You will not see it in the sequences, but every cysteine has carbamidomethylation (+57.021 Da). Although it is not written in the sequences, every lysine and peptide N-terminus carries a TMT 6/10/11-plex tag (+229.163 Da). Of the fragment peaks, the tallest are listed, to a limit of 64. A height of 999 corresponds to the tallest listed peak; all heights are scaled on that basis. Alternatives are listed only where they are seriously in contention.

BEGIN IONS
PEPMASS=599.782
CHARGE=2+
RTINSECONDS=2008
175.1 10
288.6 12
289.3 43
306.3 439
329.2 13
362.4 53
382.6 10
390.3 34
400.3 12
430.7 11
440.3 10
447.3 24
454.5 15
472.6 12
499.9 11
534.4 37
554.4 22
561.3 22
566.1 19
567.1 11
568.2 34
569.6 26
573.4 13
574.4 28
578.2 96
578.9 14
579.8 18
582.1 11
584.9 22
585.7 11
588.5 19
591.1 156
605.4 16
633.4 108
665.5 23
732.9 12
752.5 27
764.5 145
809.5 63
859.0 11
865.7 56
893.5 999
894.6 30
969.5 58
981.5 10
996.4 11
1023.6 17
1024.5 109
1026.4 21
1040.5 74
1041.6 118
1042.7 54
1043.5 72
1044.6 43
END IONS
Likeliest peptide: CGSVMEMR
Confidence in the match: 0.99
Chemical formula: C44[13C]4H84N13[15N]O15S3
Protein: Sodium/potassium-transporting ATPase subunit alpha-1 (Atp1a1, Q8VDN2)
Location: 464-471
Order not shown by the fragments: none
Assignments:
289.3 → y2-NH3
306.3 → y2
362.4 → a1
390.3 → b1
447.3 → b2
534.4 → b3
591.1 → precursor-H2O++
633.4 → b4
665.5 → y5
752.5 → y6
764.5 → b5
809.5 → y7
893.5 → b6
894.6 → b6 13C
1024.5 → b7

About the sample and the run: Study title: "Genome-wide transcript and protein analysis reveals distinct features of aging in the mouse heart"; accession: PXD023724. Material from Mus musculus was analysed. Sample details: strain: Diversity Outbred; material: heart; mixed in run: 10 mice of ages 6, 12 and 18 months, both sexes. The digestion used trypsin. Acquired on Orbitrap Fusion with CID. The fragment scans are low resolution (about ±0.5 m/z).